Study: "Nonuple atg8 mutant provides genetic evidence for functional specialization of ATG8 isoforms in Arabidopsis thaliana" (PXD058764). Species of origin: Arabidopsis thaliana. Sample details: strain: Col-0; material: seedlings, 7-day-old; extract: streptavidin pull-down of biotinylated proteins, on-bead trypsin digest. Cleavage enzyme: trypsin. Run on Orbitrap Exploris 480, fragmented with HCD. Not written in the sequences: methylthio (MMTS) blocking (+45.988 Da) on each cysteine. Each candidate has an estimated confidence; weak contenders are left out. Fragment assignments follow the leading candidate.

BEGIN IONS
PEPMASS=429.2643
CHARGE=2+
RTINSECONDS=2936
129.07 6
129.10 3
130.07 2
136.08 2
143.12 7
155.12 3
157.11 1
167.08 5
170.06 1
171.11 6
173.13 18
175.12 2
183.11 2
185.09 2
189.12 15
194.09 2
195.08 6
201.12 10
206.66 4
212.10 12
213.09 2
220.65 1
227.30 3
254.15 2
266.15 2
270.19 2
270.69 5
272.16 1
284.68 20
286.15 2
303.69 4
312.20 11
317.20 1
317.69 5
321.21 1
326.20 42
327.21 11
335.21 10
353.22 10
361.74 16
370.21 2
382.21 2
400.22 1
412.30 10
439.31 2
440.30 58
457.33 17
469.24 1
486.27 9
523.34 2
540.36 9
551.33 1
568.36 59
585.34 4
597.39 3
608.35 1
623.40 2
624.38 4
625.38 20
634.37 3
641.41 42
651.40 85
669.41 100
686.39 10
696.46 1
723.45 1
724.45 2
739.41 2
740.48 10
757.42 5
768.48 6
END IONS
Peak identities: y2+ (189.12), b2+ (270.19), b3+ (327.21), b4+ (440.30), b4++ (220.65), b5+ (568.36), b5++ (284.68), b6+ (669.41), b6++ (335.21), b7+ (768.48), y2-H2O+ (171.11), y3-H2O+ (272.16), y4-H2O+ (400.22), b5-NH3+ (551.33), b6-H2O+ (651.40), b6-H2O++ (326.20), a4+ (412.30), a5+ (540.36), a6+ (641.41), a7+ (740.48), int TV-CO (173.13), int TV-H2O (183.11), int TV (201.12)
Best hit: RLGIQTVA
Probability correct: 98%
Other contenders: none
Theoretical neutral mass: 856.5131 Da; Mass error: +1.2 ppm; Bonds covered: 6 of 7; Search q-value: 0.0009; Termini: one end was not made by the enzyme